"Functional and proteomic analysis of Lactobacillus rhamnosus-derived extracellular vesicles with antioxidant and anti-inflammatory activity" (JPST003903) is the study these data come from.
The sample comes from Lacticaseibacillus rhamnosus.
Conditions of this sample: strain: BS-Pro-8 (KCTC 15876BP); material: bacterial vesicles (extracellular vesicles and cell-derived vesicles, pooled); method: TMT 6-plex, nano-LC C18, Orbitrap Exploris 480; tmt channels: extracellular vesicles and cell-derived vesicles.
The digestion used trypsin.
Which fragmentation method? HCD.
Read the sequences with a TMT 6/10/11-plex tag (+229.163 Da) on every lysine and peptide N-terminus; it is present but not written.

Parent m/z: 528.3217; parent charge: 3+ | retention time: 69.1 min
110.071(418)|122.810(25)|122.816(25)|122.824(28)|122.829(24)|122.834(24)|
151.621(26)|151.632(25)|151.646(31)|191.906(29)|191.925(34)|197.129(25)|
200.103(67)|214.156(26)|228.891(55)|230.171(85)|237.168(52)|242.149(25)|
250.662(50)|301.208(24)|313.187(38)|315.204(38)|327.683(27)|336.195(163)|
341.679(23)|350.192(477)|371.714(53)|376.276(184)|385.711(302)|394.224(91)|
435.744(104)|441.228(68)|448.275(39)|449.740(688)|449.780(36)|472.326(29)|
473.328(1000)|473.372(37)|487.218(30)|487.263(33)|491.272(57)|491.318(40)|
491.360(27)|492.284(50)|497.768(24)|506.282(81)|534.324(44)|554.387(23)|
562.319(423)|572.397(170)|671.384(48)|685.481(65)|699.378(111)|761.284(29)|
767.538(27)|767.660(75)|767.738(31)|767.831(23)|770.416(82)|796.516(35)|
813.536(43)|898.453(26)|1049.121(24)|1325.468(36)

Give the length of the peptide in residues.
10 residues.

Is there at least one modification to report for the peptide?
The answer is no.

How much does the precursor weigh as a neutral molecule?
1581.943 Da, obtained as 3 × (m/z − 1.00728).

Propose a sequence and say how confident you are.
AFNHAQIVPK
Match confidence: 0.99

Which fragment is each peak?
* 110.071 = Imm-H
* 197.129 = int. VP
* 200.103 = int. AQ
* 214.156 = int. QI-CO
* 230.171 = tag ion
* 237.168 = y2++
* 242.149 = int. QI
* 301.208 = b1+
* 313.187 = int. AQI
* 341.679 = b4-NH3++
* 350.192 = b4++
* 376.276 = y1+
* 385.711 = b5++
* 441.228 = b6-NH3++
* 448.275 = b2+
* 449.740 = b6++
* 473.328 = y2+
* 497.768 = b7-NH3++
* 506.282 = b7++
* 534.324 = a3+
* 554.387 = y3-H2O+
* 562.319 = b3+
* 572.397 = y3+
* 671.384 = a4+
* 685.481 = y4+
* 699.378 = b4+
* 770.416 = b5+
* 796.516 = y5-NH3+
* 813.536 = y5+

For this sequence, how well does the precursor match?
Error +2.3 ppm vs. calculated m/z 528.3205.

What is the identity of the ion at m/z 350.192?
m/z 350.192 corresponds to b4++, i.e. the first 4 residues (AFNH), charge 2+.

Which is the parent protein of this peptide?
L-lactate oxidase (BWR10_11275, A0AAX0JZX3), residues 56 to 65; the same sequence is also encoded elsewhere (other genes: 2).

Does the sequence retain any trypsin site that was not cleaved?
The peptide contains none.